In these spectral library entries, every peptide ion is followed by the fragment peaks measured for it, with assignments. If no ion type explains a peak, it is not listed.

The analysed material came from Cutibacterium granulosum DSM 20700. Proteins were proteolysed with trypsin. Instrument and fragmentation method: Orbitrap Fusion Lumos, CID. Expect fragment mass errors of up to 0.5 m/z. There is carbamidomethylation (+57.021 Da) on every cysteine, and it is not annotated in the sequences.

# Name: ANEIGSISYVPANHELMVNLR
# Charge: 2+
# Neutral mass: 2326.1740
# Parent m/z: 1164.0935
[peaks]
411.2=35 b4-17
485.3=33 b5
501.4=63 y4
632.5=79 y5
745.7=79 y6
874.5=38 y7
917.5=28 b9-18
1011.6=118 y8
1016.5=85 b10-18
1017.5=142 b10-17
1034.6=57 b10
1125.7=67 y9
1126.6=26 y9 M+1
1293.8=999 y11
1294.8=919 y11 M+1
1392.9=167 y12
1393.8=120 y12 M+1
1555.8=101 y13
1557.0=96 y13 M+1
1582.8=33 b15
1625.9=29 y14-17
1643.0=206 y14
1644.0=220 y14 M+1
1826.9=33 b17
1900.0=44 y17
1901.0=59 y17 M+1
Chance of being right: 99%

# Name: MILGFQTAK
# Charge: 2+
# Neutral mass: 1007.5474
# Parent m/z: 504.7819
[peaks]
217.1=453 a2
245.1=453 b2
358.2=161 b3
359.2=11 b3 M+1
382.8=48 y7^2
415.3=27 b4
447.3=42 y4
495.5=116 precursor-18^2
562.3=27 b5
594.3=56 y5
595.4=22 y5 M+1
651.3=323 y6
652.4=96 y6 M+1
764.5=999 y7
765.5=340 y7 M+1
862.4=27 b8
877.6=36 y8
878.5=14 y8 M+1
Chance of being right: 99%

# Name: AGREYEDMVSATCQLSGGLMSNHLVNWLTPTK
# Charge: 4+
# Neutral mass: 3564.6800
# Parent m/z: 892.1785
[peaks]
411.3=176 b7^2
446.2=239 y4
526.3=277 b9^2
577.5=175 b5
736.2=176 b13^2
800.0=257 b14^2
804.4=224 b7-17 or y22-18^3
821.3=279 b7
856.7=772 b15^2
859.3=178 y7
884.6=640 y16^2
928.3=999 y17^2 or b17^2
952.4=837 b8
953.4=437 b8 M+1
984.7=365 y18^2
1049.1=513 y19^2
1051.5=852 b9
1071.7=180 y9
1128.8=686 y20^2
1138.6=482 b10
1139.5=163 b10 M+1
1209.7=531 b11
1214.8=279 y22^2
Chance of being right: 99%

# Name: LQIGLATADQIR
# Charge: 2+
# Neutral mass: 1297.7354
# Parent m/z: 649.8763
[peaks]
242.2=549 b2
355.3=248 b3
395.2=120 b4-17
412.2=257 b4
416.3=156 y3
508.3=147 b5-17
525.3=372 b5
529.5=267 y10^2
531.3=425 y4
532.2=117 y4 M+1
596.4=371 b6
602.4=329 y5
641.0=611 precursor-18^2
703.4=869 y6
751.5=177 b8-17
774.5=999 y7
775.4=287 y7 M+1
887.5=173 y8
944.6=941 y9
945.6=360 y9 M+1
1057.7=775 y10
1058.6=417 y10 M+1
Chance of being right: 99%